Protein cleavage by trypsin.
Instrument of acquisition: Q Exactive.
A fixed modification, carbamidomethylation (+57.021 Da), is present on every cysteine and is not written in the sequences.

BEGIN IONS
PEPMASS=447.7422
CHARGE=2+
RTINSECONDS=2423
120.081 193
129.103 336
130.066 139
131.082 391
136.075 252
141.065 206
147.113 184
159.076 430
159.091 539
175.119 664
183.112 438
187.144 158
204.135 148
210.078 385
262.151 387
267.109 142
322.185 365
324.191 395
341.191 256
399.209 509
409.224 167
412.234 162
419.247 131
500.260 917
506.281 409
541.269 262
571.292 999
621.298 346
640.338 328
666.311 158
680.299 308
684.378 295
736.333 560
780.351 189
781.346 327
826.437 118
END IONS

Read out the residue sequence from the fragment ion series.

The precursor has m/z 447.7422 and charge 2+, which gives a neutral mass of 893.470 Da.

The y-ion series, read from the C-terminus, with a start of 19.018 (water plus a proton):
y1 175.119: +156.101 = R
y2 262.151: +87.032 = S
y3 399.209: +137.058 = H
y4 500.260: +101.051 = T
y5 571.292: +71.032 = A
y6 684.378: +113.086 = L/I
Whole peptide (MH+) minus the last y ion: 210.10 = a gap that this step does not resolve

Together the steps give (210.10 Da)LATHSR, with each open stretch written as its mass. L stands for leucine or isoleucine, which have the same mass.

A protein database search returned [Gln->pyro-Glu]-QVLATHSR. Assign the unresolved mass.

- [Gln->pyro-Glu]-QV: calculated 210.100, observed 210.10
Calculated mass 893.472 Da; observed 893.470 Da.

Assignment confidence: confident, 99%
Peak identities: 571.292 is y5, 500.260 is y4, 175.119 is y1, 399.209 is y3, 183.112 is a2, 324.191 is b3, 262.151 is y2, 684.378 is y6